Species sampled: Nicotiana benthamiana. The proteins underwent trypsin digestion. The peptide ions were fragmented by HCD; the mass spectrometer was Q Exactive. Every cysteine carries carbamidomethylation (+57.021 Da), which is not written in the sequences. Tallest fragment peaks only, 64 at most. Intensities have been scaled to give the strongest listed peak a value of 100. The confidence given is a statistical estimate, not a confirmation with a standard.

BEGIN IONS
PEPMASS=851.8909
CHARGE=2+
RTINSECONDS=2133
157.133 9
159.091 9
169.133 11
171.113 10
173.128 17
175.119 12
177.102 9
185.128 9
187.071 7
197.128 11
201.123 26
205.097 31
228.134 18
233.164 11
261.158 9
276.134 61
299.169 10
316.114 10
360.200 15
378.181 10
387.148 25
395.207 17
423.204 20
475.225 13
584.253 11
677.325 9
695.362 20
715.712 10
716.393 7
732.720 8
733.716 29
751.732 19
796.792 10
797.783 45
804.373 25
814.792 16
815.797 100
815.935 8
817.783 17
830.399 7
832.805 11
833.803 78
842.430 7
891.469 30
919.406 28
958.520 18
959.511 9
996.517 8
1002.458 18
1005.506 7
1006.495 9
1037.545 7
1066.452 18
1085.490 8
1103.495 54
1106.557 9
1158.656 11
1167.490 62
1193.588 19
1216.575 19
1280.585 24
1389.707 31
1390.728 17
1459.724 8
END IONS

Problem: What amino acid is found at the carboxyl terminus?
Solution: It is arginine (R).

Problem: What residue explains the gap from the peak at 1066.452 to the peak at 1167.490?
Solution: Gap 101.038: threonine (T), residue mass 101.048.

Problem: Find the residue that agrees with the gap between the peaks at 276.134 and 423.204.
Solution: Taking the difference yields 147.070, in agreement with phenylalanine (F), residue mass 147.068.

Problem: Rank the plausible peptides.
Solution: GFAFITM(ox)DSLEDANR (secure)

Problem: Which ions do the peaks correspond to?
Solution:
* 175.119 = y1
* 177.102 = a2
* 205.097 = b2
* 276.134 = b3
* 316.114 = EDA internal
* 360.200 = y3
* 395.207 = a4
* 423.204 = b4
* 475.225 = y4
* 584.253 = y10^2+
* 804.373 = y7
* 919.406 = y8
* 1066.452 = y9
* 1103.495 = y10-CH4SO
* 1167.490 = y10
* 1216.575 = y11-CH4SO
* 1280.585 = y11

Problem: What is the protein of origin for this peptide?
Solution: Serine/arginine-rich splicing factor SR45a isoform X1 (LOC104235904, A0A1U7XM63, Nicotiana sylvestris), residues 99 to 113; the same sequence is also encoded elsewhere (other genes: 3).

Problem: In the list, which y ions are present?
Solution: y1, y3, y4, y7, y8, y9, y10 and y11.

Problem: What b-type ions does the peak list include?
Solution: b2, b3 and b4.

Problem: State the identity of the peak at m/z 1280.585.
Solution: m/z 1280.585 corresponds to y11, i.e. the last 11 residues (ITMDSLEDANR), charge 1+.